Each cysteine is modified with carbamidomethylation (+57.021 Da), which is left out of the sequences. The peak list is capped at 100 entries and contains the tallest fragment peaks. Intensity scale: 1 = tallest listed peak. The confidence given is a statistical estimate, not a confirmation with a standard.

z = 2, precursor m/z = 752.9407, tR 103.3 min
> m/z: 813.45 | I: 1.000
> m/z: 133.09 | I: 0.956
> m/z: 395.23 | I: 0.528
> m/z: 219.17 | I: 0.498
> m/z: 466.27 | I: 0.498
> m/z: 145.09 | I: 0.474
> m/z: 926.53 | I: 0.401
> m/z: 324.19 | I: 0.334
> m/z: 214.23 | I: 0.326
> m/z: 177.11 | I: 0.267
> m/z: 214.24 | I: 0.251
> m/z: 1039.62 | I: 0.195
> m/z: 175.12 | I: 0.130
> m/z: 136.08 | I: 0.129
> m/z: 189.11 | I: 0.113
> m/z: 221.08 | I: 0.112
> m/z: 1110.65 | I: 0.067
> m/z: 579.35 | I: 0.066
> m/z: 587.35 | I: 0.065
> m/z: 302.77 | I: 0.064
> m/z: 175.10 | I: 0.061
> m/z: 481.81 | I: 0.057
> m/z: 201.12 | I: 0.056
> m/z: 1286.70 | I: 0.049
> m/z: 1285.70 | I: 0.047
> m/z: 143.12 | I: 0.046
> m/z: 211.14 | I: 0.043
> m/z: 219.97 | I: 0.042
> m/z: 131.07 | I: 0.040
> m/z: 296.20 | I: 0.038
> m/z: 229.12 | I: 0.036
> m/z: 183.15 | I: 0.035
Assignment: [Gln->pyro-Glu]-QIVAALLPEAELVR
How sure: 0.99
Other possibilities: n/a
PTMs: cyclisation to pyroglutamate on the N-terminus; Formula: C69H117N17O20; Precursor error: +0.5 ppm; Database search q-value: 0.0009; Order not shown by the fragments: Q1-V3, P8-E9, A10-V13
Ions assigned:
175.12 y1
183.15 int LP-CO
211.14 int LP
296.20 a3
324.19 b3
395.23 b4
466.27 b5
579.35 b6
587.35 y5
813.45 y7
926.53 y8
1039.62 y9
1110.65 y10

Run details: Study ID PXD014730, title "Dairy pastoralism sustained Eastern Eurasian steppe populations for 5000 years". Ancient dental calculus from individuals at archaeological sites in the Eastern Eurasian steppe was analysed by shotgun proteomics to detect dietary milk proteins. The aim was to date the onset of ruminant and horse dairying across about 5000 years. Dental calculus demineralized, proteins extracted with a modified SP3 protocol, digested and analysed by LC-MS/MS on a Thermo Q Exactive. Recorded for this sample: organism: Homo sapiens (ancient); material: dental calculus; extract: demineralized, SP3 protein extraction. Digestion: trypsin. The mass spectrometer was Q Exactive.